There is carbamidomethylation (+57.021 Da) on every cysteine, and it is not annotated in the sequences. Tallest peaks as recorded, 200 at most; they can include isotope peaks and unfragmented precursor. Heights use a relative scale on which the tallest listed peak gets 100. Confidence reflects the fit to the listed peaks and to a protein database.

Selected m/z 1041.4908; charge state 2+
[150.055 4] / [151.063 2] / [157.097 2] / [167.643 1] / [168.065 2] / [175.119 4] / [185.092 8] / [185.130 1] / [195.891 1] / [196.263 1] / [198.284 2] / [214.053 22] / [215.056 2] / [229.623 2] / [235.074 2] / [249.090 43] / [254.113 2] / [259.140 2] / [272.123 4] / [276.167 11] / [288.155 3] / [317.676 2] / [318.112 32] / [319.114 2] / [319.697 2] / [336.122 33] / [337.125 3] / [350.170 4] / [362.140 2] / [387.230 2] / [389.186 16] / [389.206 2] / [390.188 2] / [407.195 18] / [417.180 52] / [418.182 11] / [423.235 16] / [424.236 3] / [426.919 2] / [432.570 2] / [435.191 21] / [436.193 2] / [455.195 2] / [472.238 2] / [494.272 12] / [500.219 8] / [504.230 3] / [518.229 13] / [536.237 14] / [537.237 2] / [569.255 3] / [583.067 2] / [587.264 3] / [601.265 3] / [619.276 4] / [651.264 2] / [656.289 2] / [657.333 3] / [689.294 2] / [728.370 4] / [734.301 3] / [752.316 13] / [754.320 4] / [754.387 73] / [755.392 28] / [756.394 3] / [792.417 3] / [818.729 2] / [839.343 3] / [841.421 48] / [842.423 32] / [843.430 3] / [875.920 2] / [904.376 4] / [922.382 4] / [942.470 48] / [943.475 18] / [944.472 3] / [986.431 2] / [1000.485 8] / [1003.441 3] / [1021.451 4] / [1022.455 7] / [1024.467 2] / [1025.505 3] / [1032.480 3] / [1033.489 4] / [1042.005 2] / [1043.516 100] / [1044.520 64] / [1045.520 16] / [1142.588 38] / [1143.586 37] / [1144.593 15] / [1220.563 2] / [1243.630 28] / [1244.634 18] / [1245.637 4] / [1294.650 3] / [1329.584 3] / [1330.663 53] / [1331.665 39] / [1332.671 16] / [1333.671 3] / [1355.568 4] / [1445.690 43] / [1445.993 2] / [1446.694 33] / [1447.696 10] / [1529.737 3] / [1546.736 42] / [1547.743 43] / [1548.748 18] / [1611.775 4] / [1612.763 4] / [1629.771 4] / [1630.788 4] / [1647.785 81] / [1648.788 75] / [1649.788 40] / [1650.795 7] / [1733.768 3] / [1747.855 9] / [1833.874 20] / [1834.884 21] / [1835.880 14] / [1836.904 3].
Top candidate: TM(ox)SVTTDSTVTTSPYAFTR
Est. probability: 99%
Modifications: oxidation on M2; Formula: C88H140N22O34S; Theoretical neutral mass: 2080.9623 Da; Matched intensity: 88%; Organism: Homo sapiens; Observed mass: 2080.967 Da; Residues whose order the peaks leave open: T1-M2
Ions assigned: 175.119: y1, 185.092: b2-CH4SO, 235.074: internal M(ox)S, 249.090: b2, 259.140: y2-NH3, 272.123: b3-CH4SO, 276.167: y2, 288.155: internal SVT, 318.112: b3-H2O, 319.114: b3-H2O 13C, 336.122: b3, 337.125: b3 13C, 389.206: internal SVTT, 407.195: a4, 417.180: b4-H2O, 418.182: b4-H2O 13C, 423.235: y3, 424.236: y3 13C, 435.191: b4, 436.193: b4 13C, 472.238: b5-CH4SO, 494.272: y4, 518.229: b5-H2O, 536.237: b5, 537.237: b5 13C, 619.276: b6-H2O, 657.333: y5, 734.301: b7-H2O, 752.316: b7, 754.387: y6, 755.392: y6 13C, 756.394: y6 13C2, 839.343: b8, 841.421: y7, 842.423: y7 13C, 843.430: y7 13C2, 922.382: b9-H2O, 942.470: y8, 943.475: y8 13C, 944.472: y8 13C2, 1021.451: b10-H2O, 1025.505: y9-H2O, 1032.480: precursor-H2O^2+, 1043.516: y9, 1044.520: y9 13C, 1045.520: y9 13C2, 1142.588: y10, 1143.586: y10 13C, 1144.593: y10 13C2, 1243.630: y11, 1244.634: y11 13C, 1245.637: y11 13C2, 1330.663: y12, 1331.665: y12 13C, 1332.671: y12 13C2, 1333.671: y12 13C3, 1445.690: y13, 1446.694: y13 13C, 1447.696: y13 13C2, 1546.736: y14, 1547.743: y14 13C, 1548.748: y14 13C2, 1629.771: y15-H2O, 1630.788: y15-H2O 13C, 1647.785: y15, 1648.788: y15 13C, 1649.788: y15 13C2, 1650.795: y15 13C3, 1833.874: y17, 1834.884: y17 13C, 1835.880: y17 13C2

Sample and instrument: The sample comes from Homo sapiens. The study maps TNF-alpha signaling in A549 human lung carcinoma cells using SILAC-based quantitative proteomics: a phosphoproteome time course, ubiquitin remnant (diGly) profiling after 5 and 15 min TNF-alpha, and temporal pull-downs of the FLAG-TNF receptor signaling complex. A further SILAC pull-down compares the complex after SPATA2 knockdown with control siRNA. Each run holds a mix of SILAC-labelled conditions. Experimental condition: strain: A549; material: cells; treatment: TNF-alpha; extract: FLAG-TNF receptor complex pull-down, in-gel digestion; method: SILAC labelling; fraction: 1. Proteolysis was carried out with trypsin. Fragmented using HCD.